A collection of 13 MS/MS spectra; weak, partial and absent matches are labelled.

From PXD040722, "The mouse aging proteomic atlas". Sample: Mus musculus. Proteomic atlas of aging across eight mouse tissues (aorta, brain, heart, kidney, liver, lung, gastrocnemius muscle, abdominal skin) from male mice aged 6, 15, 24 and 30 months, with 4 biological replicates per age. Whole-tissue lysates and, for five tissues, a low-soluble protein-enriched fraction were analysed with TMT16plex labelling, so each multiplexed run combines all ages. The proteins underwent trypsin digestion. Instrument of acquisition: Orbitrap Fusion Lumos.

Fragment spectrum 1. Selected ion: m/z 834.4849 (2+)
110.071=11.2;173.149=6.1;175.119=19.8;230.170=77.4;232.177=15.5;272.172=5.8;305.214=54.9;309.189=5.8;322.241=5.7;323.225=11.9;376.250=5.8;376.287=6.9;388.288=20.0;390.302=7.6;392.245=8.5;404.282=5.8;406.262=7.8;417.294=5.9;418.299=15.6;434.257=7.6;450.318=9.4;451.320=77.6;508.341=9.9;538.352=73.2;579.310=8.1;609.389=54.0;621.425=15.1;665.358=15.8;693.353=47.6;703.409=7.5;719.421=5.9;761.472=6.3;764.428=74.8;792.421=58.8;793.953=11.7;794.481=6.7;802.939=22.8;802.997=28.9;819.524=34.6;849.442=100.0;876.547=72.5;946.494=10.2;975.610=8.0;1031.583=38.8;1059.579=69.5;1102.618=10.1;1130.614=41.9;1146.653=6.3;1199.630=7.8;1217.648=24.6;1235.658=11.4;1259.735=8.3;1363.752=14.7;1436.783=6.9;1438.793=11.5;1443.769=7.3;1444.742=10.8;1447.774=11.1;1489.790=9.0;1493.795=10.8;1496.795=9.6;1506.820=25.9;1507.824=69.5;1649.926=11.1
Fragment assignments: {"cleaved tag": 305.214, "y1": 451.320, "y2": 538.352, "b2": 579.310, "y3": 609.389, "a3": 665.358, "b3": 693.353, "a4": 764.428, "b4": 792.421, "y5": 819.524, "b5": 849.442, "y6": 876.547, "b6": 946.494, "y7": 975.610, "a7": 1031.583, "b7": 1059.579, "a8": 1102.618, "b8": 1130.614, "b9-18": 1199.630, "b9": 1217.648}
Assignment: [TMTpro]-Q[Ammonia-loss]YNVGPLASK[TMTpro]
Reliability: 60%
Alternative assignments: [TMTpro]-QYN[Ammonia-loss]VGPLASK[TMTpro] (prob. 10%)

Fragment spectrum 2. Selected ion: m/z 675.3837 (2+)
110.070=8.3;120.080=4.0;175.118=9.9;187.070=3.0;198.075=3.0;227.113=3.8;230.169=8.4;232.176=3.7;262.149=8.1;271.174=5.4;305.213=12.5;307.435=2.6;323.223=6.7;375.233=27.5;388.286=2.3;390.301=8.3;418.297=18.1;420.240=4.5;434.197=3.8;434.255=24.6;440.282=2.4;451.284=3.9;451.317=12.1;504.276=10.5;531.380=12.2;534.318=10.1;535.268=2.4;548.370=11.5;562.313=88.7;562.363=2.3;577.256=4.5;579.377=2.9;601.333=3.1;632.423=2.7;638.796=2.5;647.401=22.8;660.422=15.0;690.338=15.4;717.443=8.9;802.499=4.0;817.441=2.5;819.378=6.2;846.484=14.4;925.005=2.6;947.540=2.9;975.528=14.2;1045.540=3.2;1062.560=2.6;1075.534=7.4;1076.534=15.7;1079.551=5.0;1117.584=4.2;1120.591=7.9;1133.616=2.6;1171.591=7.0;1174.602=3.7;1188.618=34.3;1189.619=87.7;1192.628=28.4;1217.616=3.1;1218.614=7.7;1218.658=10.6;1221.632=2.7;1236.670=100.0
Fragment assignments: {"y2-17": 271.174, "cleaved tag": 305.213, "y3": 375.233, "a1": 390.301, "b1": 418.297, "y4": 504.276, "b2": 531.380, "a3": 632.423, "b3": 660.422, "y6": 690.338, "b4": 717.443, "y7": 819.378, "b5": 846.484, "b6": 975.528, "b7": 1062.560, "b8": 1218.658}
Assignment: [TMTpro]-LLEGEESRL
Reliability: 50%
Alternative assignments: [TMTpro]-LLEGEESRI (prob. 50%)

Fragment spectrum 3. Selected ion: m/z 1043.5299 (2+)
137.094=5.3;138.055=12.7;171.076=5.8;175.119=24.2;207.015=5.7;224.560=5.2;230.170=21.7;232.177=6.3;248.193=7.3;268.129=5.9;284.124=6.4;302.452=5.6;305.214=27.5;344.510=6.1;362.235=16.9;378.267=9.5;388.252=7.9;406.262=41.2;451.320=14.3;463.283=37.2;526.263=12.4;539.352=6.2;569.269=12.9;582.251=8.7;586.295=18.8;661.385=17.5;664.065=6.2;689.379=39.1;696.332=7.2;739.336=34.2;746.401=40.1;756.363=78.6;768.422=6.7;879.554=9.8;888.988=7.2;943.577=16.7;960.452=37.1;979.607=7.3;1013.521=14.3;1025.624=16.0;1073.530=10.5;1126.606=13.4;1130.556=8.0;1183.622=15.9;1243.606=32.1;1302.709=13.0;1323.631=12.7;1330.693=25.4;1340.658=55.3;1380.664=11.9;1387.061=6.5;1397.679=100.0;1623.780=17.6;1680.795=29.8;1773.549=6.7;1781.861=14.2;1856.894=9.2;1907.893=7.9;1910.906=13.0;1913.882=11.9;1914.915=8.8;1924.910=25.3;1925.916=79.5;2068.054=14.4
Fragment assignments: {"internal P[Oxidation]G": 171.076, "y1": 175.119, "internal GPP[Oxidation]": 268.129, "internal GPE": 284.124, "cleaved tag": 305.214, "a1": 378.267, "b1": 406.262, "b2": 463.283, "y5-17": 569.269, "internal P[Oxidation]GP[Oxidation]P[Oxidation]GQ": 582.251, "y5": 586.295, "a4": 661.385, "b4": 689.379, "y7-17": 739.336, "b5": 746.401, "y7": 756.363, "y9": 960.452, "b8": 1013.521, "y10": 1073.530, "b9": 1126.606, "y11": 1130.556, "b10": 1183.622, "y12": 1243.606, "a11": 1302.709, "y13-17": 1323.631, "b11": 1330.693, "y13": 1340.658, "y14-17": 1380.664, "y14": 1397.679, "y16": 1623.780, "y17": 1680.795}
Assignment: [TMTpro]-TGPEGPP[Oxidation]GLGFP[Oxidation]GP[Oxidation]P[Oxidation]GQR
Reliability: 75%
Alternative assignments: n/a

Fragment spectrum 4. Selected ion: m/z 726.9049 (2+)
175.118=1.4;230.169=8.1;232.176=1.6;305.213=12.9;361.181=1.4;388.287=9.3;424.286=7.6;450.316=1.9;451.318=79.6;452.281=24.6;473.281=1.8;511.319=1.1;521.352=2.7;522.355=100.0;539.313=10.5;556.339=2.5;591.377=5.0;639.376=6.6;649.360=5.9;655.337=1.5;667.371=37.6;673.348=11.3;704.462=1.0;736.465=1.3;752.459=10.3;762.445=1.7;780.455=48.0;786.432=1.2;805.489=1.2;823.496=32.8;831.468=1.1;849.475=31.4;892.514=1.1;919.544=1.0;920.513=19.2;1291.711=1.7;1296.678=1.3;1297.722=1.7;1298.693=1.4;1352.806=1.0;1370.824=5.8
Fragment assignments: {"cleaved tag": 305.213, "a1": 424.286, "y1": 451.318, "b1": 452.281, "a2": 511.319, "y2": 522.355, "b2": 539.313, "a3": 639.376, "b3-18": 649.360, "y3-18": 655.337, "b3": 667.371, "y3": 673.348, "a4": 752.459, "b4-18": 762.445, "b4": 780.455, "y4": 786.432}
Assignment: [+304.2071]-FSQIC[+47.9847]AK[+304.2071]
Reliability: 40%
Alternative assignments: n/a

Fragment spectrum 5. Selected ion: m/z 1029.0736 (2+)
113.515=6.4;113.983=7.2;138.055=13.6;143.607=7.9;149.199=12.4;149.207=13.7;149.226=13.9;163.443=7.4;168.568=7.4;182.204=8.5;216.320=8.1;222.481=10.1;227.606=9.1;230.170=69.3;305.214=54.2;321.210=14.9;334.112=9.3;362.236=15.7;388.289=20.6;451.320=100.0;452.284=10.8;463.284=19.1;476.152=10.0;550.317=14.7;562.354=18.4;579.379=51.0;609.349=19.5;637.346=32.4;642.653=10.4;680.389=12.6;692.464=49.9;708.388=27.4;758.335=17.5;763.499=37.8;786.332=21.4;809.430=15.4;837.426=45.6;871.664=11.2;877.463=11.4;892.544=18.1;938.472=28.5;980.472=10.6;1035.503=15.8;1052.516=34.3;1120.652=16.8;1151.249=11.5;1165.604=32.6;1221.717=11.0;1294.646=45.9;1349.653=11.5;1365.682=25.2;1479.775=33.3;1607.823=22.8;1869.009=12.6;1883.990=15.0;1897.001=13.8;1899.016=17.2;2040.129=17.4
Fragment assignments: {"cleaved tag": 305.214, "b1": 362.236, "y1": 451.320, "b2": 463.284, "b3": 550.317, "y2-17": 562.354, "y2": 579.379, "a4": 609.349, "b4": 637.346, "a5": 680.389, "y3": 692.464, "b5": 708.388, "y4": 763.499, "a6": 809.430, "b6": 837.426, "y5": 892.544, "b7": 938.472, "b8": 1052.516, "b9": 1165.604, "b10": 1294.646, "b11": 1365.682}
Assignment: [TMTpro]-GTSSAETNLEALQK[TMTpro]
Reliability: 99%
Alternative assignments: n/a
Mods: a TMTpro tag on the N-terminus and a TMTpro tag on K14
Monoisotopic mass: 2056.1297 Da
Protein match: Dual specificity mitogen-activated protein kinase kinase 1 (Map2k1, P31938)
Position in protein: 22-35

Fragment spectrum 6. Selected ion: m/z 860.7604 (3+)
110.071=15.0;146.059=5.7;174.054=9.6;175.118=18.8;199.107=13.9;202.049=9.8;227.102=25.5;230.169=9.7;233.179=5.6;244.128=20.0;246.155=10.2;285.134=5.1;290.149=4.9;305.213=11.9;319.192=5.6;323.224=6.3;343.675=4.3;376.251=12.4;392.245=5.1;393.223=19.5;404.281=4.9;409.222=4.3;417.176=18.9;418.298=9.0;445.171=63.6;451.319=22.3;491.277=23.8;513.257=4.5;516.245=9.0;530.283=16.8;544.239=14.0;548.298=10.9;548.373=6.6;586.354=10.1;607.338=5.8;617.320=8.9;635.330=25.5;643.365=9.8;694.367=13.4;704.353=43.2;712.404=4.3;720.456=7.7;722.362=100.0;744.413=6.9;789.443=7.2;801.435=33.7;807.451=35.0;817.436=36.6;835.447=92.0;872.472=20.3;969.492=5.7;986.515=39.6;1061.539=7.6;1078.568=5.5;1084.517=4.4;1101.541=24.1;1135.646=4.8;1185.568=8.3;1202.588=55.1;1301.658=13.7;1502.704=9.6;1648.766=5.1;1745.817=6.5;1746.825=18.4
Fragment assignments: {"immonium H": 110.071, "y1": 175.118, "internal PE-28": 199.107, "internal PE": 227.102, "y2": 246.155, "internal HF": 285.134, "cleaved tag": 305.213, "b1": 376.251, "y3": 393.223, "internal PEW[Dioxidation]": 445.171, "b2": 491.277, "y4-17": 513.257, "y4": 530.283, "internal PEW[Dioxidation]V": 544.239, "b3": 548.298, "a4": 607.338, "b4-18": 617.320, "b4": 635.330, "y5": 643.365, "a5": 694.367, "b5-18": 704.353, "b5": 722.362, "y6": 744.413, "y7": 801.435, "a6": 807.451, "b6-18": 817.436, "b6": 835.447, "y8": 872.472, "y9-17": 969.492, "y9": 986.515, "b8": 1061.539, "y10-17": 1084.517, "y10": 1101.541, "y11-17": 1185.568, "y11": 1202.588, "y12": 1301.658, "y13-17": 1502.704, "y14": 1648.766, "y15": 1745.817}
Assignment: [TMTpro]-ADGSSLPEW[Dioxidation]VTDNAGTLHFAR
Reliability: 90%
Alternative assignments: n/a
Mods: a TMTpro tag on the N-terminus and dioxidation on W9
Monoisotopic mass: 2579.2577 Da
Protein match: Inactive tyrosine-protein kinase 7 (Ptk7, Q8BKG3)
Position in protein: 531-551

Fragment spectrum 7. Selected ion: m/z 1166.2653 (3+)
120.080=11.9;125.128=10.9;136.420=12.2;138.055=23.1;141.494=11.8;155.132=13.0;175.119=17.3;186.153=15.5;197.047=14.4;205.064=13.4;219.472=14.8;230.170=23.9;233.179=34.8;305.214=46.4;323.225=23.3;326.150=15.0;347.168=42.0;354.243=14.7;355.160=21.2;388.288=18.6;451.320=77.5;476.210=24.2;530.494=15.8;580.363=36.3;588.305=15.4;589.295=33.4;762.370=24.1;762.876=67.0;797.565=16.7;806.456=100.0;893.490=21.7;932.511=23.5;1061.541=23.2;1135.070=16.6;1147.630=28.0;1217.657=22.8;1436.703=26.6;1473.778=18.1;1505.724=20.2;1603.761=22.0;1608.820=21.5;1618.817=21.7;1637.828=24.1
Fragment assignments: {"immonium F": 120.080, "cleaved tag": 305.214, "y1": 451.320, "y2": 580.363, "b7^2": 588.305, "b10^2": 762.370, "y4": 806.456, "y5": 893.490, "b5": 932.511, "b6": 1061.541, "b9": 1436.703, "b10-18": 1505.724, "b11-18": 1618.817}
Assignment: [TMTpro]-VRQEDENFNSLLQN[Deamidated]GVNLNNSPEEK[TMTpro]
Reliability: 55%
Alternative assignments: [TMTpro]-VRQEDENFNSLLQNGVNLNN[Deamidated]SPEEK[TMTpro] (prob. 20%); [TMTpro]-VRQEDENFNSLLQNGVN[Deamidated]LNNSPEEK[TMTpro] (prob. 10%); [TMTpro]-VRQEDENFNSLLQNGVNLN[Deamidated]NSPEEK[TMTpro] (prob. 5%)
Protein match: Erbin (Erbin, Q80TH2)
Position in protein: 692-716

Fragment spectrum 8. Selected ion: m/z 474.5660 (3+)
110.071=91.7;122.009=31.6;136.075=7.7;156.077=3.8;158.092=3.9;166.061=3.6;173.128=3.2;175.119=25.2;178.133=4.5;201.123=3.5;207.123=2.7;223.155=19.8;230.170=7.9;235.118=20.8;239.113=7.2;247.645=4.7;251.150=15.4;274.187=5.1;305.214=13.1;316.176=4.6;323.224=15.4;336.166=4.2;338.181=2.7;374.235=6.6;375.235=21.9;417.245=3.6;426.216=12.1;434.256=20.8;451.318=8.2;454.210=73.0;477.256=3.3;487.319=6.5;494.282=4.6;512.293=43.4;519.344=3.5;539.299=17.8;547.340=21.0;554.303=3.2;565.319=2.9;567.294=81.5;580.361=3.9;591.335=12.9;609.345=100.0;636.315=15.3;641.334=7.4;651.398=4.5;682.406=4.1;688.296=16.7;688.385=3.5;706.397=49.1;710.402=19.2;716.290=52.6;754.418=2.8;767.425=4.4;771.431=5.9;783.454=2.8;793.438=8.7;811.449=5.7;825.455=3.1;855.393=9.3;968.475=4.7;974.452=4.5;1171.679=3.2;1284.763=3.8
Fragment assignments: {"immonium H": 110.071, "y1-17": 158.092, "internal TV-28": 173.128, "y1": 175.119, "internal TV": 201.123, "internal PH-28": 207.123, "internal PH": 235.118, "internal HT": 239.113, "y4-18^2": 247.645, "y2": 274.187, "cleaved tag": 305.214, "internal PHT": 336.166, "internal HTV": 338.181, "y3": 375.235, "a1": 426.216, "b1": 454.210, "y4-18": 494.282, "y4": 512.293, "a2": 539.299, "b2": 567.294, "y5-18": 591.335, "y5": 609.345, "a3": 688.296, "y6-18": 688.385, "y6": 706.397, "b3": 716.290, "y7": 855.393, "y8": 968.475}
Assignment: [+304.2071]-C[+45.9877]LC[+45.9877]PPHTVR
Reliability: 90%
Alternative assignments: n/a
Protein match: Laminin subunit alpha-3 (Lama3, Q61789)
Position in protein: 1323-1331

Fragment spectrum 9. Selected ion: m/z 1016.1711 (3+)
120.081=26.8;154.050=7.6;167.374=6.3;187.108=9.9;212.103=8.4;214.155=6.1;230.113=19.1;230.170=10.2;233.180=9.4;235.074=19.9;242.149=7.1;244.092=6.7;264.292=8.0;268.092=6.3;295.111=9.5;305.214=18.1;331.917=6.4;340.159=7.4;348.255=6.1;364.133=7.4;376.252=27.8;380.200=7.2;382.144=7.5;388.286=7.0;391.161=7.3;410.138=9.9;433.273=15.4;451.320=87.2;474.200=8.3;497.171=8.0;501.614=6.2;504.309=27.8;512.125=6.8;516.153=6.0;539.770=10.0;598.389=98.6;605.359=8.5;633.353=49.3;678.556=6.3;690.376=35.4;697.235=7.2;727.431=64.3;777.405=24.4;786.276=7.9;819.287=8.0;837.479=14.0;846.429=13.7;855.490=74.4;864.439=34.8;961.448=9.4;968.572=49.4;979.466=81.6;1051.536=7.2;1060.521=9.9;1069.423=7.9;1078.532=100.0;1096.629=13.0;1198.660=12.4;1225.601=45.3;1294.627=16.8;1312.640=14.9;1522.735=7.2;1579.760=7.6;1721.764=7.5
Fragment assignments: {"immonium F": 120.081, "internal QT-18": 212.103, "internal QI-28": 214.155, "internal QT": 230.113, "internal SM[Oxidation]": 235.074, "internal QI": 242.149, "internal DQ": 244.092, "internal M[Oxidation]F": 295.111, "cleaved tag": 305.214, "a1": 348.255, "internal FSM[Oxidation]-18": 364.133, "b1": 376.252, "internal FSM[Oxidation]": 382.144, "internal FDQ": 391.161, "internal M[Oxidation]FD": 410.138, "b2": 433.273, "y1": 451.320, "internal SM[Oxidation]FD": 497.171, "b3": 504.309, "y2": 598.389, "a4": 605.359, "b4": 633.353, "b5": 690.376, "y3": 727.431, "b6": 777.405, "y4-18": 837.479, "b7-18": 846.429, "y4": 855.490, "b7": 864.439, "b8-18": 961.448, "y5": 968.572, "b8": 979.466, "b9-18": 1060.521, "b9": 1078.532, "y6": 1096.629, "b10": 1225.601, "b11-18": 1294.627, "b11": 1312.640, "b14": 1721.764}
Assignment: [TMTpro]-AGAEGSSN[Deamidated]VFSM[Oxidation]FDQTQIQEFK[TMTpro]
Reliability: 99%
Alternative assignments: n/a
Mods: a TMTpro tag on the N-terminus, deamidation on N8, oxidation on M12 and a TMTpro tag on K22
Monoisotopic mass: 3045.4887 Da
Protein match: Myosin regulatory light chain 11 (Myl11, P97457)
Position in protein: 10-31

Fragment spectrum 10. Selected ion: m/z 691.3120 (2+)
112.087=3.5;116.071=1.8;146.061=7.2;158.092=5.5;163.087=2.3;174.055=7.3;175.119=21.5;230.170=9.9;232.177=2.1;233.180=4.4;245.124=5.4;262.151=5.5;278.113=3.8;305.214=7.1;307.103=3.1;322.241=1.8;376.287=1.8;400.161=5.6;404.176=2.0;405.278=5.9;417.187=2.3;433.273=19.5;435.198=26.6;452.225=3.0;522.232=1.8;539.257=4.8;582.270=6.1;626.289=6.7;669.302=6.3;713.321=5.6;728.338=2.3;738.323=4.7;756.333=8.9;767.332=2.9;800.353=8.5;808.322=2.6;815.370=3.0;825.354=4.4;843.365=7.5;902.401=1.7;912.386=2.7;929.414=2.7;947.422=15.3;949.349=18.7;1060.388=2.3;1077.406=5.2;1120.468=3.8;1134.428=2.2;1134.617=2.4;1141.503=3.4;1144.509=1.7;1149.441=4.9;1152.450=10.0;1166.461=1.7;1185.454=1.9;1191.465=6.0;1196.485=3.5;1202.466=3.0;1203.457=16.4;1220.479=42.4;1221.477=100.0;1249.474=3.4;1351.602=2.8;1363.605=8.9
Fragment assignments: {"immonium R-17": 112.087, "y1-17": 158.092, "y1": 175.119, "y2-17": 245.124, "y2": 262.151, "cleaved tag": 305.214, "a1": 405.278, "b1": 433.273, "y3-17": 435.198, "y3": 452.225, "y4-17": 522.232, "y4": 539.257, "b2": 582.270, "y5": 626.289, "b3": 669.302, "y6": 713.321, "a4": 728.338, "b4-18": 738.323, "b4": 756.333, "y7": 800.353, "a5": 815.370, "b5-18": 825.354, "b5": 843.365, "b6-18": 912.386, "y8": 949.349, "b7": 1120.468}
Assignment: [+304.2071]-QC[+45.9877]SSSSW[+3.9949]SR
Reliability: 40%
Alternative assignments: n/a

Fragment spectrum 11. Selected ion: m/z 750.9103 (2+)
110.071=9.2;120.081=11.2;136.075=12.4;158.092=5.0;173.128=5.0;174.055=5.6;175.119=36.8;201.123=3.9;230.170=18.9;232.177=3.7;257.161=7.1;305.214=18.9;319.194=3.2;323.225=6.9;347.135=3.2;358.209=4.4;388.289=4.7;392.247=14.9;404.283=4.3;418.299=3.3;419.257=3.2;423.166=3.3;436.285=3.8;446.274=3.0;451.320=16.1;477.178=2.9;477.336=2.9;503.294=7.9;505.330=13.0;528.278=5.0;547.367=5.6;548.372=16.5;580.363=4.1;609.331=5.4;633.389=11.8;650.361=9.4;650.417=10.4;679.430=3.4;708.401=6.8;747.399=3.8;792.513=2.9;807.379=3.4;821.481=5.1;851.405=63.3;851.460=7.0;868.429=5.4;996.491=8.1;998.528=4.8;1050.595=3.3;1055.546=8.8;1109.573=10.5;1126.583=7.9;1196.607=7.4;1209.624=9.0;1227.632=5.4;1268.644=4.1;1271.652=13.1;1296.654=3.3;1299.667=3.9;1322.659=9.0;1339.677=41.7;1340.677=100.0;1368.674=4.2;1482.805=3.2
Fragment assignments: {"immonium F": 120.081, "y1-17": 158.092, "y1": 175.119, "y2-17": 257.161, "cleaved tag": 305.214, "y3-17": 358.209, "b1": 392.247, "internal W[Dioxidation]FG": 423.166, "y4": 446.274, "a2": 477.336, "y5": 503.294, "b2": 505.330, "b3": 633.389, "y6": 650.361, "y7-17": 851.405, "b4": 851.460, "y7": 868.429, "y8": 996.491, "b5": 998.528, "b6": 1055.546, "y9": 1109.573, "b7": 1126.583, "b8-18": 1209.624, "b8": 1227.632}
Assignment: [TMTpro]-SLQW[Dioxidation]FGATVR
Reliability: 90%
Alternative assignments: n/a
Mods: a TMTpro tag on the N-terminus and dioxidation on W4
Monoisotopic mass: 1499.8057 Da
Protein match: Integrin alpha-5 (Itga5, P11688)
Position in protein: 141-150

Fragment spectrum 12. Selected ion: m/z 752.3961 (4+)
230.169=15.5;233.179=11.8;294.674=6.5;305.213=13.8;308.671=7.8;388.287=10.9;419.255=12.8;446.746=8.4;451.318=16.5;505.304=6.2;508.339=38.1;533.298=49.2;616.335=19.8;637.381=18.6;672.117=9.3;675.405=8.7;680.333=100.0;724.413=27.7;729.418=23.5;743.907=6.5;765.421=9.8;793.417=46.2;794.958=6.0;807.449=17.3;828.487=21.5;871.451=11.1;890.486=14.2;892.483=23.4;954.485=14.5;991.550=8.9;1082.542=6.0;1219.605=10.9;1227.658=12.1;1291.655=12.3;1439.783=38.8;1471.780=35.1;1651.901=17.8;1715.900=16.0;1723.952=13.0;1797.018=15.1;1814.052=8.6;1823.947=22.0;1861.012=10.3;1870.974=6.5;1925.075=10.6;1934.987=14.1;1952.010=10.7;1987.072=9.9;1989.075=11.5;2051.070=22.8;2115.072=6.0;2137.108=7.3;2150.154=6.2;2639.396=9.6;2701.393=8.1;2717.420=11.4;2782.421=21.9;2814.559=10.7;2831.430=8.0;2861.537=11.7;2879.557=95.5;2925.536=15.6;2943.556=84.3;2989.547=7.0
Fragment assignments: {"cleaved tag": 305.213, "b1": 419.255, "y1": 451.318, "a2": 505.304, "y2": 508.339, "b2": 533.298, "b3-64": 616.335, "y3": 637.381, "b3": 680.333, "y4": 724.413, "b4-64": 729.418, "a4": 765.421, "b4": 793.417, "b5-64": 828.487, "b5": 892.483, "b6": 991.550, "b9-64": 1227.658, "b9": 1291.655, "y9": 1715.900, "b10": 1723.952, "b11-64": 1797.018, "b11": 1861.012, "b12-64": 1925.075, "b12": 1989.075, "y13": 2115.072}
Assignment: [TMTpro]-NNM[Oxidation]IVVQGDK[TMTpro]HQMM[Dioxidation]SEGK[TMTpro]
Reliability: 50%
Alternative assignments: [TMTpro]-NNM[Oxidation]IVVQGDK[TMTpro]HQM[Dioxidation]MSEGK[TMTpro] (prob. 40%)
Protein match: Titin (Ttn, A2ASS6)
Position in protein: 14736-14753

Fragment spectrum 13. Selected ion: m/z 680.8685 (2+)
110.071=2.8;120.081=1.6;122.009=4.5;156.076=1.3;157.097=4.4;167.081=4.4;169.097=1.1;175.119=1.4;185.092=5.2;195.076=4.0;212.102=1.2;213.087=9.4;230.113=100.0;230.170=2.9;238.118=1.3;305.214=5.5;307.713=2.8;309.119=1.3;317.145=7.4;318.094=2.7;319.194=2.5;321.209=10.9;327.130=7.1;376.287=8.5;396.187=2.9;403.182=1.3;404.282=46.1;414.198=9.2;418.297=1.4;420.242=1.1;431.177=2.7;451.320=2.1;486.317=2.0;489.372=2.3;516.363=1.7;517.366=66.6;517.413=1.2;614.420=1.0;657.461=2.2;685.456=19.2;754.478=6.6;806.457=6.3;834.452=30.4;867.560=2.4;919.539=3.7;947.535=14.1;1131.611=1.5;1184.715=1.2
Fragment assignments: {"internal PS-28": 157.097, "internal PS-18": 167.081, "internal PA": 169.097, "internal PS": 185.092, "y2-18": 212.102, "y2-17": 213.087, "y2": 230.113, "cleaved tag": 305.214, "y3": 317.145, "internal PAC[+45.9877]": 318.094, "a1": 376.287, "y4-18": 396.187, "b1": 404.282, "y4": 414.198, "internal IPAC[+45.9877]": 431.177, "a2": 489.372, "b2": 517.366, "b3": 614.420, "a4": 657.461, "b4": 685.456, "a5": 806.457, "b5": 834.452, "a6": 919.539, "b6": 947.535, "b8": 1131.611}
Assignment: [+304.2071]-VIPAC[+45.9877]LPSPN
Reliability: 90%
Alternative assignments: n/a
Protein match: Plasminogen (Plg, P20918)
Position in protein: 683-692